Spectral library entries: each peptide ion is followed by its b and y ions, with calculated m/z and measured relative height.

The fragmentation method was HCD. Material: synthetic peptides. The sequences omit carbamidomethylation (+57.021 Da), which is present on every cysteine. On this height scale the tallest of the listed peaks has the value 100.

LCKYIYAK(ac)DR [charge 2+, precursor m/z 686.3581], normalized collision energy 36
175.1190 33 y1
274.1220 27 b2
290.1459 2 y2
402.2169 4 b3
460.2514 5 y3
531.2885 20 y4
549.8007 5 y8(2+)
565.2803 20 b4
694.3519 66 y5
807.4359 74 y6
970.4993 100 y7
1098.5942 40 y8

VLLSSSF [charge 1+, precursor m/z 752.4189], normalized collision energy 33
166.0863 7 y1
213.1598 100 b2
253.1183 31 y2
326.2438 22 b3
340.1503 9 y3
413.2758 13 b4
427.1823 5 y4
500.3079 2 b5
540.2664 7 y5

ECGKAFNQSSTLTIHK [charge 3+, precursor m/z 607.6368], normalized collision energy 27
147.1128 18 y1
284.1717 38 y2
290.0805 17 b2
306.1974 3 y5(2+)
347.1020 1 b3
356.7213 10 y6(2+)
397.2558 11 y3
400.2372 15 y7(2+)
443.7533 16 y8(2+)
468.2056 9 b8(2+)
498.3035 39 y4
507.7826 4 y9(2+)
511.7216 7 b9(2+)
546.2341 6 b5
555.2377 2 b10(2+)
564.8040 8 y10(2+)
611.3875 40 y5
638.3383 4 y11(2+)
673.8568 9 y12(2+)
693.3025 6 b6
712.4352 61 y6
737.9042 4 y13(2+)
766.4150 61 y14(2+)
799.4672 100 y7
807.3454 9 b7
837.8989 9 b15(2+)
846.4303 10 y15(2+)
886.4993 78 y8
935.4040 3 b8
1014.5579 7 y9
1022.4360 3 b9
1109.4680 2 b10
1128.6007 2 y10

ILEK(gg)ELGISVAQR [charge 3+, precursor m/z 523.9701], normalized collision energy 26
175.1190 4 y1
227.1754 26 b2
280.6612 9 y5(2+)
303.1775 5 y2
337.2032 3 y6(2+)
356.2180 3 b3
374.2146 39 y3
420.7449 3 b6(2+)
449.2556 3 b7(2+)
473.2831 27 y4
505.7977 3 b8(2+)
549.3137 3 b9(2+)
560.3151 100 y5
607.8462 14 y10(2+)
672.3675 40 y11(2+)
673.3992 14 y6
727.3985 9 b5
728.9095 26 y12(2+)
730.4206 32 y7
840.4825 9 b6
843.5047 8 y8
897.5040 31 b7
972.5472 7 y9
1010.5881 8 b8

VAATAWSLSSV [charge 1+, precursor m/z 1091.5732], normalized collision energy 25
171.1128 2 b2
205.1183 3 y2
242.1499 6 b3
292.1503 6 y3
343.1976 14 b4
405.2344 6 y4
414.2347 62 b5
492.2664 12 y5
600.3140 100 b6
678.3457 69 y6
687.3461 56 b7
749.3828 10 y7
800.4301 68 b8
850.4305 8 y8
887.4622 37 b9
921.4677 8 y9
974.4942 15 b10

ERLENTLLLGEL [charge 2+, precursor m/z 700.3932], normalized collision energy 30
132.1019 13 y1
261.1445 6 y2
318.1660 20 y3
372.1878 11 b6(2+)
428.7298 12 b7(2+)
431.2500 15 y4
485.2718 15 b8(2+)
528.2776 5 b4
544.3341 5 y5
642.3206 7 b5
743.3682 24 b6
856.4523 61 b7
969.5364 100 b8
1082.6205 44 b9
1139.6418 33 b10
1268.6844 9 b11

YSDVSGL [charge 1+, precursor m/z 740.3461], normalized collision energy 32
132.1019 5 y1
189.1234 5 y2
251.1026 18 b2
276.1554 12 y3
366.1296 100 b3
375.2238 3 y4
465.1980 4 b4
552.2300 5 b5
609.2515 2 b6

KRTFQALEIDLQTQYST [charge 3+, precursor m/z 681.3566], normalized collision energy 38
120.0655 64 y1
207.0975 48 y2
285.2033 4 b2
331.1927 2 b5(2+)
366.7112 11 b6(2+)
370.1609 4 y3
423.2532 12 b7(2+)
487.7745 38 b8(2+)
533.3195 5 b4
544.3166 14 b9(2+)
601.8300 100 b10(2+)
658.3721 20 b11(2+)
661.3780 21 b5
722.4014 10 b12(2+)
732.4152 30 b6
772.9252 4 b13(2+)
845.4992 22 b7
974.5418 36 b8
1087.6259 9 b9
1202.6528 32 b10
1315.7368 5 b11

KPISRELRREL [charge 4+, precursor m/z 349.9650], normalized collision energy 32
132.1019 2 y1
287.1770 38 y4(2+)
343.7190 40 y5(2+)
353.5403 5 y8(3+)
391.2350 6 y9(3+)
408.2403 2 y6(2+)
417.2456 6 y3
423.5860 100 y10(3+)
529.8069 11 y8(2+)
586.3489 7 y9(2+)